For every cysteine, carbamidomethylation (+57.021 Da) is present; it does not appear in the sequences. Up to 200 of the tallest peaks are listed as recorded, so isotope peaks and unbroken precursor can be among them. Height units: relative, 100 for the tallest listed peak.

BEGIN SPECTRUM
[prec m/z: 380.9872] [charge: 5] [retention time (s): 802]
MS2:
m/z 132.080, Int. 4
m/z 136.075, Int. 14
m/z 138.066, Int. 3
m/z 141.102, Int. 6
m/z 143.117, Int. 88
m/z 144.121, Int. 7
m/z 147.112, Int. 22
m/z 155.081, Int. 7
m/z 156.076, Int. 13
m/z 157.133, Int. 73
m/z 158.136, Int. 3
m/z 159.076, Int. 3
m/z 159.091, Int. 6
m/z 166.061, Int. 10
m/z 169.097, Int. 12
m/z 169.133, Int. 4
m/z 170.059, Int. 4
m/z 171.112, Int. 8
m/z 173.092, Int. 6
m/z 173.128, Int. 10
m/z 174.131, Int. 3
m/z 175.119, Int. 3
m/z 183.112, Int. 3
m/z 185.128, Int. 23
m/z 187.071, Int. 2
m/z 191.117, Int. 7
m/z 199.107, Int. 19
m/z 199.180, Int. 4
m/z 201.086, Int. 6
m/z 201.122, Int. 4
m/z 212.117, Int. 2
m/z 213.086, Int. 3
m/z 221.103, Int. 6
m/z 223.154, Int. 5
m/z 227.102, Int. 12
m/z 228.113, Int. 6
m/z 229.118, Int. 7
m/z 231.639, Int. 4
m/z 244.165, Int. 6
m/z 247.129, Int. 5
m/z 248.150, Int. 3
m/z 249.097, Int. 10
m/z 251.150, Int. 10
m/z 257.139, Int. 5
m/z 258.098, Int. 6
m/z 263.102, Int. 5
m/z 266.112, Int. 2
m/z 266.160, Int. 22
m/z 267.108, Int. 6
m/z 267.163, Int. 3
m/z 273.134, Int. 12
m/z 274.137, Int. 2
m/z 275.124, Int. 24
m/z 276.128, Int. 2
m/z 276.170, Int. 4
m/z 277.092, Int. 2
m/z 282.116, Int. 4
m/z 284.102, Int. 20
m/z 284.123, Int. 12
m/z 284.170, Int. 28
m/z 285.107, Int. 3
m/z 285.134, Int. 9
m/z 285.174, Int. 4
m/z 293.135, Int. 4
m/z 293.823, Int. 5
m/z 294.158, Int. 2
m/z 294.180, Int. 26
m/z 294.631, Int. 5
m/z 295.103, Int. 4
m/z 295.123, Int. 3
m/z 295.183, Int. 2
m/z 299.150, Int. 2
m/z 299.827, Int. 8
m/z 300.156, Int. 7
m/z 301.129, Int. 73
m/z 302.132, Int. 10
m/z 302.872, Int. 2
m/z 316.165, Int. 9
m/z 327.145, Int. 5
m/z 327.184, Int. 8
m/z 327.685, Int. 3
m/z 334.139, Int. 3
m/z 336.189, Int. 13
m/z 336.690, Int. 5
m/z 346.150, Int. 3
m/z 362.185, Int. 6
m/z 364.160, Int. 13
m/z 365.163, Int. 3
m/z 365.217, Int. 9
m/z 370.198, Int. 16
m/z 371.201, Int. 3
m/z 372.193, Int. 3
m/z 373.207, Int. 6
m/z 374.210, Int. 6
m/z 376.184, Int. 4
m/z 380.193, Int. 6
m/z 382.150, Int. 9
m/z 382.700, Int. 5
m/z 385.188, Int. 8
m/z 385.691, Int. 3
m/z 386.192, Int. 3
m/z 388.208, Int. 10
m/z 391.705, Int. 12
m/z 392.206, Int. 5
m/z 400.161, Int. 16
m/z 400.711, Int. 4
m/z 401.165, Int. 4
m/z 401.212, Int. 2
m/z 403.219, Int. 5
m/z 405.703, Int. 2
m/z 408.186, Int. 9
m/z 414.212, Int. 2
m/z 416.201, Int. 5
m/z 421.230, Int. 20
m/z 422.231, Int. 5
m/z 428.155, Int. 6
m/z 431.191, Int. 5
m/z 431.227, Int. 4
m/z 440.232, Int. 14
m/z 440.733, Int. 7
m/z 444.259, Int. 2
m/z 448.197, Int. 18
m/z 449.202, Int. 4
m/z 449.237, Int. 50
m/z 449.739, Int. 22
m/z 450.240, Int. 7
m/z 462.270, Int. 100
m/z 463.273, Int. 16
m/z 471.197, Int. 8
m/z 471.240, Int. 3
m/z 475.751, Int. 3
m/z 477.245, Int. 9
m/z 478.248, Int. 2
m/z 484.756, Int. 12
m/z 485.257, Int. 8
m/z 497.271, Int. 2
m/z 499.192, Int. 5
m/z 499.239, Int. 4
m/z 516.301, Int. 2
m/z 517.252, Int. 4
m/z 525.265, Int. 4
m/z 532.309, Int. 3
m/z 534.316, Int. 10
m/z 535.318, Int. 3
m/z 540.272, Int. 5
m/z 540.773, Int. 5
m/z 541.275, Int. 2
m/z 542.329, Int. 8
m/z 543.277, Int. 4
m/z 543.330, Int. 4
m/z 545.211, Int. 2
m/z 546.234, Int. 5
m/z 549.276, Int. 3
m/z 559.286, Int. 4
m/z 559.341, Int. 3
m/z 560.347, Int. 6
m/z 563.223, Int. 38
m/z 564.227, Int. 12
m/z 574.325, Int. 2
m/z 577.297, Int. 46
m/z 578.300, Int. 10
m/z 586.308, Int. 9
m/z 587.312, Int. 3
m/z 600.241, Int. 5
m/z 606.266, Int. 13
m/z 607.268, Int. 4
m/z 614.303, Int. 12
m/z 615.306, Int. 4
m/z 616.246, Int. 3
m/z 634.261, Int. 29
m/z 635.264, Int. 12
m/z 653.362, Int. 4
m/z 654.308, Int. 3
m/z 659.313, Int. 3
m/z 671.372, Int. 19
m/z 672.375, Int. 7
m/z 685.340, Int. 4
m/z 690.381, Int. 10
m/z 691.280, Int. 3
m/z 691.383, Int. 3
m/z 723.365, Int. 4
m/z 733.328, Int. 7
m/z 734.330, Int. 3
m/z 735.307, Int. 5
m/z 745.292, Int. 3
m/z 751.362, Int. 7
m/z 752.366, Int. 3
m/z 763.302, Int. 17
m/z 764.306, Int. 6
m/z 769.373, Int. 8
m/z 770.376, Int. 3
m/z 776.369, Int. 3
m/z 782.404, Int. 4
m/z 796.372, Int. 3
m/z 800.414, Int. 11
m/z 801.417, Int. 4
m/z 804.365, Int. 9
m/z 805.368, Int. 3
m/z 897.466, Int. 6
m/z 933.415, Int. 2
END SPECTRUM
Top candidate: GLYHFDAEAPEHLHHK (confidence 0.99)
Mods: none
Molecular formula: C87H121N25O24
Monoisotopic mass: 1899.9016 Da
Precursor mass error: -1.1 ppm
Intensity explained: 39%
Source protein: Nebulette (Nebl, Q0II04)
Location: 278-293
Observed mass: 1899.900 Da
Assigned peaks: 136.075 (imm. Y), 143.117 (a2), 144.121 (a2 isotope), 147.112 (y1), 171.112 (b2), 266.160 (y2-18), 267.163 (y2-18 isotope), 284.170 (y2), 285.174 (y2 isotope), 299.827 (y7(3+)), 316.165 (b3-18), 334.139 (int. FDA), 336.189 (y5(2+)), 336.690 (y5(2+) isotope), 346.150 (int. PEH-18), 364.160 (int. PEH), 365.163 (int. PEH isotope), 380.193 (int. EHL), 388.208 (int. HLH), 391.705 (y6-18(2+)), 392.206 (y6-18(2+) isotope), 400.161 (int. HFD), 400.711 (y6(2+)), 401.165 (int. HFD isotope), 401.212 (y6(2+) isotope), 403.219 (y3-18), 414.212 (int. LYH), 421.230 (y3), 422.231 (y3 isotope), 440.232 (y7-18(2+)), 440.733 (y7-18(2+) isotope), 448.197 (int. YHF), 449.202 (int. YHF isotope), 449.237 (y7(2+)), 449.739 (y7(2+) isotope), 450.240 (y7(2+) 2nd isotope), 471.197 (int. HFDA), 475.751 (y8-18(2+)), 477.245 (int. PEHL), 478.248 (int. PEHL isotope), 484.756 (y8(2+)), 485.257 (y8(2+) isotope), 516.301 (y4-18), 517.252 (int. EHLH), 525.265 (int. HLHH), 534.316 (y4), 535.318 (y4 isotope), 540.272 (y9-18(2+)), 540.773 (y9-18(2+) isotope), 541.275 (y9-18(2+) 2nd isotope), 549.276 (y9(2+)), 563.223 (int. YHFD), 564.227 (int. YHFD isotope), 614.303 (int. PEHLH), 615.306 (int. PEHLH isotope), 671.372 (y5), 672.375 (y5 isotope), 733.328 (b6), 734.330 (b6 isotope), 751.362 (int. PEHLHH), 752.366 (int. PEHLHH isotope), 776.369 (a7), 782.404 (y6-18), 800.414 (y6), 801.417 (y6 isotope), 804.365 (b7), 805.368 (b7 isotope), 897.466 (y7), 933.415 (b8)
Apparently also in the isolation window: ALDPAFK (2+), giving 185.128 (b2), 294.180 (y2), 300.156 (b3), 365.217 (y3), 462.270 (y4), 577.297 (y5), 690.381 (y6)

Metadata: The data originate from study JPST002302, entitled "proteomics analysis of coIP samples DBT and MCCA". Sample source (organism): Mus musculus. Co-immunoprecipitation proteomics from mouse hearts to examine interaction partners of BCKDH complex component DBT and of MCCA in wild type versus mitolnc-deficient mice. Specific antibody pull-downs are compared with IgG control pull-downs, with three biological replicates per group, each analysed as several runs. Recorded for this sample: genotype: wild type; treatment: anti-MCCA antibody pull-down. Protease for the digest: trypsin. Peptides were fragmented with HCD and the spectra were recorded on Q Exactive.